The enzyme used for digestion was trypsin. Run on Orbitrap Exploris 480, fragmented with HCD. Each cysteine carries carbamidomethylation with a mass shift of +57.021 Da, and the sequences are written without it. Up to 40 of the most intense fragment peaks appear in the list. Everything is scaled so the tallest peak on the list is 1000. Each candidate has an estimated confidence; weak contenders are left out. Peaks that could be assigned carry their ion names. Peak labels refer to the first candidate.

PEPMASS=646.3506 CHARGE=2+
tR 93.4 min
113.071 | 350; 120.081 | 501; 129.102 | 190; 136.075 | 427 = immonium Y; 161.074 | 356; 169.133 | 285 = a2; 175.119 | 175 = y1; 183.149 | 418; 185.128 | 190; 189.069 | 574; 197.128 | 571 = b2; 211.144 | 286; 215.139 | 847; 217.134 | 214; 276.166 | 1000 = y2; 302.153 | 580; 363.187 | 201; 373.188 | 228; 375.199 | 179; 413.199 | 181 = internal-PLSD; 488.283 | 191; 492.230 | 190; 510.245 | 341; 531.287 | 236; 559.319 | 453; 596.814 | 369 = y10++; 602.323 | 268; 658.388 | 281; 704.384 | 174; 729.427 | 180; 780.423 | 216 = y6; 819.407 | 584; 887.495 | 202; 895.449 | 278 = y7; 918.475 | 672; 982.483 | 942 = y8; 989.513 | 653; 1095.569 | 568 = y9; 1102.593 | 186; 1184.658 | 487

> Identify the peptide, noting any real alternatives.
1) VPLSDYIIDTR, firm, 99%
Another precursor seems to contribute: ELPFAGHPTVGTAVALAER, 3+, precursor 646.02. Ions: y3 375.199, y4 488.283, y5 559.319, y6 658.388, y7 729.427, y9 887.495, y12 1184.658